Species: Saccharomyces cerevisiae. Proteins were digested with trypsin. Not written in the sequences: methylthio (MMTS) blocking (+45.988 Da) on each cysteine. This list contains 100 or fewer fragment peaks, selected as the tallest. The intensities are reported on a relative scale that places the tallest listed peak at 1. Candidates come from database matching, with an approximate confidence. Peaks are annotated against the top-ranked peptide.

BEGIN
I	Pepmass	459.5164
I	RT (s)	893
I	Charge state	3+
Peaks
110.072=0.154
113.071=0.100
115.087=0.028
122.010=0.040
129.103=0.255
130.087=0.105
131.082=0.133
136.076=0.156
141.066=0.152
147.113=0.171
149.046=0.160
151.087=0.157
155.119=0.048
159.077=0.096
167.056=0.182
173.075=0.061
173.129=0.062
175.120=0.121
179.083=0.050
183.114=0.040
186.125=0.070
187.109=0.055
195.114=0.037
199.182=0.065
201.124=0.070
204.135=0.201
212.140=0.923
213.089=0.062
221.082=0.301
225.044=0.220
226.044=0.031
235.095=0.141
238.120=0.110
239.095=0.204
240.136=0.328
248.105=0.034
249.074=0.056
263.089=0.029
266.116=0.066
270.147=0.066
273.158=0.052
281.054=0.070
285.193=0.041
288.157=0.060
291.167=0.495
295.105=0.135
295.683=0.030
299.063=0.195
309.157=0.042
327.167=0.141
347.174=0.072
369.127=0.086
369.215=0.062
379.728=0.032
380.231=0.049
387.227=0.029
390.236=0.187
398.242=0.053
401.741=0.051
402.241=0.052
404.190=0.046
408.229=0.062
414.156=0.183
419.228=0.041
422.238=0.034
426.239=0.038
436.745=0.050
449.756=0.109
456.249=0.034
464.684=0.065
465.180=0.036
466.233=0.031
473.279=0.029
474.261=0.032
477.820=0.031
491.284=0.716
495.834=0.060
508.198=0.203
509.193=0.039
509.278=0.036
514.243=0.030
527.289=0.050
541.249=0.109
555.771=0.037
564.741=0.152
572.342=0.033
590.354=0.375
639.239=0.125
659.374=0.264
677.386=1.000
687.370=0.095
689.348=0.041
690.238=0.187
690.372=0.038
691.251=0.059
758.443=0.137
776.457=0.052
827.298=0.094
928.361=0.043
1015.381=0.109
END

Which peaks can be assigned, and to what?
mz,ion
175.12,y1+ +R
404.19,y3+ +ND
541.25,y4+ +H
690.24,y5+ +C
827.30,y6+ +H
414.16,y6++
928.36,y7+ +T
464.68,y7++
1015.38,y8+ +S
508.20,y8++
564.74,y9++ +I
639.24,y10++ +C
249.07,b2+ +VC
221.08,a2+
110.07,H immonium

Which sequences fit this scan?
VCISTHCHNDR
Certainty: 99%